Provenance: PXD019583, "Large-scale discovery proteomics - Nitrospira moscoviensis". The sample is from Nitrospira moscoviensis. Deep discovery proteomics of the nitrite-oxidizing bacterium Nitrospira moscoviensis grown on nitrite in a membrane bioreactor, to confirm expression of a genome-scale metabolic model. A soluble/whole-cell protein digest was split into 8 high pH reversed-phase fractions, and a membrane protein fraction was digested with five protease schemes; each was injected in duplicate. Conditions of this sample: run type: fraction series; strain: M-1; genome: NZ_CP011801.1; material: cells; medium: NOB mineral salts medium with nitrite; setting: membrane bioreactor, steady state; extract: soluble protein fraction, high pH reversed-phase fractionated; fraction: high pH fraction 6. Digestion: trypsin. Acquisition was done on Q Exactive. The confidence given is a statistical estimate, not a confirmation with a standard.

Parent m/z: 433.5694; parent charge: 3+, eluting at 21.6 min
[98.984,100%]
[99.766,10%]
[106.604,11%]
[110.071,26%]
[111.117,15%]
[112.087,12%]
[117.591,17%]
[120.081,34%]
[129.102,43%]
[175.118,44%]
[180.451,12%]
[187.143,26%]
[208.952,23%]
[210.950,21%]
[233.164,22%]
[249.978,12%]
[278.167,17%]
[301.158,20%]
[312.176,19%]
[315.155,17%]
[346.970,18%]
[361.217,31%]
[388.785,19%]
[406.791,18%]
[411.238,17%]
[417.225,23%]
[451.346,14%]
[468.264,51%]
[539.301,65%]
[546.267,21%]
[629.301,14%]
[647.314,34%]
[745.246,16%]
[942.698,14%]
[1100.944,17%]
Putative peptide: RLM[+15.9949]ETLAGVHR, probability 99%
Modifications: oxidation on M3 | Elemental formula: C54H95N19O16S | Precursor error: -4.7 ppm | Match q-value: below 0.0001 | Species: Nitrospira moscoviensis | Observed mass: 1297.686 Da | Residues whose order the peaks leave open: R1-M3, G8-V9
Assigned peaks:
- 110.071: immonium H
- 112.087: immonium R-NH3
- 175.118: y1
- 312.176: y2
- 315.155: b5-H2O(2+)
- 417.225: b3
- 468.264: y4
- 539.301: y5
- 546.267: b4
- 629.301: b5-H2O
- 647.314: b5